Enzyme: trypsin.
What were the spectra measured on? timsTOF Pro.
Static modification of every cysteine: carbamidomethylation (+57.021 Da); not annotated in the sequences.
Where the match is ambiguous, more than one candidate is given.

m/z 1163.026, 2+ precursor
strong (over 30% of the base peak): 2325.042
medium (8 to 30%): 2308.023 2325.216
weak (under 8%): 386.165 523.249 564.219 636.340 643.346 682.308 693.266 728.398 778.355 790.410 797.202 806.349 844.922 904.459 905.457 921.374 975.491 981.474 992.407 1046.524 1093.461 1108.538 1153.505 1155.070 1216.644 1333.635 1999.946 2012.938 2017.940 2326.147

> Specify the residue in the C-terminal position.
Lysine [K].

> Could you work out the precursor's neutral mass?
2324.037 Da = 2 × (m/z − 1.00728).

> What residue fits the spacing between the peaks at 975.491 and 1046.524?
Gap 71.033: alanine (A), residue mass 71.037.

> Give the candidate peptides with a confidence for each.
- FCQGAELDATADAANFYSVFK, 99%

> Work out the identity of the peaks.
2325.04 [precursor], 2017.94 [y19], 992.41 [b9], 806.35 [b7], 1093.46 [b10], 1333.64 [y12], 564.22 [b5], 693.27 [b6], 975.49 [y8], 778.36 [a7], 921.37 [b8], 1999.95 [y19-H2O], 643.35 [y5], 790.41 [y6], 1046.52 [y9], 904.46 [y7]

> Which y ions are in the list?
y5, y6, y7, y8, y9, y12 and y19.

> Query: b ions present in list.
b5, b6, b7, b8, b9 and b10.

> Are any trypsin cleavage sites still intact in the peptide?
Missed sites: 0.